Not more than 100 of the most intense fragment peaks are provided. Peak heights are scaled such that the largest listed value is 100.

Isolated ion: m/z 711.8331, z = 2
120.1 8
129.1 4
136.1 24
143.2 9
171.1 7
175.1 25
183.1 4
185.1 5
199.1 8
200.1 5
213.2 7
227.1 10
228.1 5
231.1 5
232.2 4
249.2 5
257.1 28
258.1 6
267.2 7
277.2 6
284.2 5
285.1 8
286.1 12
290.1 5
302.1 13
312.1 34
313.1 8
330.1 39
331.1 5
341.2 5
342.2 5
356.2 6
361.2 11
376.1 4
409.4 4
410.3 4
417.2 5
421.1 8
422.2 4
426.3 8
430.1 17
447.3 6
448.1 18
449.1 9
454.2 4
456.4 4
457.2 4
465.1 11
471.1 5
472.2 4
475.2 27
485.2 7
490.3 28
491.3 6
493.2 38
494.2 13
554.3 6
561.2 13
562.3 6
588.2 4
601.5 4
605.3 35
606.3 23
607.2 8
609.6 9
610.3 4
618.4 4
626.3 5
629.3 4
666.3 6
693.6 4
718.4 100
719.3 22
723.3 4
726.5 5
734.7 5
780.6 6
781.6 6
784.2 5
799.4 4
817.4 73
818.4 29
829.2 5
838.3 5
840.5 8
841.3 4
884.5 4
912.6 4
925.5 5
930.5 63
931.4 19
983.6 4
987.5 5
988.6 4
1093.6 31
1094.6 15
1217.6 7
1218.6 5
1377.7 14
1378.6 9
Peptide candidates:
#1 C[+125.0477]TYLVLDEADR: firm
Mods: N-ethylmaleimide on C1 | Error: +1.4 ppm | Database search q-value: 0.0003
Fragment ions: y1 (175.1), y2 (290.1), y3 (361.2), y4 (490.3), y5 (605.3), y6 (718.4), y7 (817.4), y7++ (409.4), y8 (930.5), y9 (1093.6), b2 (330.1), b3 (493.2), b4 (606.3), y7-H2O (799.4), b2-H2O (312.1), b3-H2O (475.2), a2 (302.1), a3 (465.1), imm. Y (136.1), y4 13C (491.3), b3 13C (494.2), b4 13C (607.2), y6 13C (719.3), y8 13C (931.4), y9 13C (1094.6)

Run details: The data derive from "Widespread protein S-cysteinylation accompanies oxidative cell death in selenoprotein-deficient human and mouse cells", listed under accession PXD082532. Species listed for the study: Homo sapiens and Mus musculus. Sample details: extract: in-gel tryptic digest. For digestion, trypsin was used. Run on Orbitrap Fusion Lumos, fragmented with HCD. Fragment tolerance: 0.5 m/z.